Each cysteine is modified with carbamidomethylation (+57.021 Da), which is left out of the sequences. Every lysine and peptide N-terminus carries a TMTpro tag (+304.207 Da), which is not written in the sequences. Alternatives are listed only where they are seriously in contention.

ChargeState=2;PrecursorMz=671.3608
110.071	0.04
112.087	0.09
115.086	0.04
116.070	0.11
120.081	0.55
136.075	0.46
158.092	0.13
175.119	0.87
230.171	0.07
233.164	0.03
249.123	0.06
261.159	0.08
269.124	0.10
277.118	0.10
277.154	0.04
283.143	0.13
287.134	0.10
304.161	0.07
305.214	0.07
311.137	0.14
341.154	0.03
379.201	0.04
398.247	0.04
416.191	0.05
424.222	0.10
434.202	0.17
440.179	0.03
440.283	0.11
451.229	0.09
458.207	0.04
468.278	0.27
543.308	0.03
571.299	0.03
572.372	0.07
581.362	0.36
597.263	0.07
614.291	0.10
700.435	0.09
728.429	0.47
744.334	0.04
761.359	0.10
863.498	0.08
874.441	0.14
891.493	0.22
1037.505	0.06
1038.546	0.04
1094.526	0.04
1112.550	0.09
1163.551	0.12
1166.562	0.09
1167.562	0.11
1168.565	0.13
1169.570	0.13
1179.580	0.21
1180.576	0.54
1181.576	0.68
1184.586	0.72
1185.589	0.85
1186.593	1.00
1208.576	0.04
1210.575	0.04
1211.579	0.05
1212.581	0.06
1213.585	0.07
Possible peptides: {"YLFYFER": "high"}
Theoretical neutral mass: 1340.7090 Da
Error: -1.4 ppm
Intensity explained: 48%
Bonds covered: 6 of 6
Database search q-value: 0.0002
Protein: E3 ubiquitin-protein ligase ARIH2 (ARIH2, O95376)
Residues: 365-371
Protein's organism: Homo sapiens
Precursor neutral mass: 1340.707 Da
Residues whose order the peaks leave open: none
Annotated peaks:
110.071	0.04 ?
112.087	0.09 R-NH3 immonium
115.086	0.04 ?
116.070	0.11 ?
120.081	0.55 F immonium
136.075	0.46 Y immonium
158.092	0.13 y(1)-NH3
175.119	0.87 y(1)
230.171	0.07 ?
233.164	0.03 internal-LF-CO
249.123	0.06 internal-FE-CO
261.159	0.08 internal-LF
269.124	0.10 ?
277.118	0.10 internal-FE
277.154	0.04 ?
283.143	0.13 internal-FY-CO
287.134	0.10 y(2)-NH3
304.161	0.07 y(2)
305.214	0.07 cleaved tag
311.137	0.14 internal-FY
341.154	0.03 ?
379.201	0.04 ?
398.247	0.04 ?
416.191	0.05 ?
424.222	0.10 internal-LFY
434.202	0.17 y(3)-NH3
440.179	0.03 internal-YFE
440.283	0.11 a(1)
451.229	0.09 y(3)
458.207	0.04 internal-FYF
468.278	0.27 b(1)
543.308	0.03 ?
571.299	0.03 ?
572.372	0.07 ?
581.362	0.36 b(2)
597.263	0.07 y(4)-NH3
614.291	0.10 y(4)
700.435	0.09 a(3)
728.429	0.47 b(3)
744.334	0.04 y(5)-NH3
761.359	0.10 y(5)
863.498	0.08 a(4)
874.441	0.14 y(6)
891.493	0.22 b(4)
1037.505	0.06 ?
1038.546	0.04 ?
1094.526	0.04 ?
1112.550	0.09 ?
1163.551	0.12 ?
1166.562	0.09 ?
1167.562	0.11 ?
1168.565	0.13 ?
1169.570	0.13 ?
1179.580	0.21 ?
1180.576	0.54 ?
1181.576	0.68 ?
1184.586	0.72 ?
1185.589	0.85 ?
1186.593	1.00 ?
1208.576	0.04 ?
1210.575	0.04 ?
1211.579	0.05 ?
1212.581	0.06 ?
1213.585	0.07 ?

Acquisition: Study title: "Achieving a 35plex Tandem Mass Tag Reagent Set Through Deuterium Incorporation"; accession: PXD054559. The sample was taken from Homo sapiens. Sample conditions: material: cells. The peptides come from proteins digested with trypsin. The experiment used HCD for fragmentation.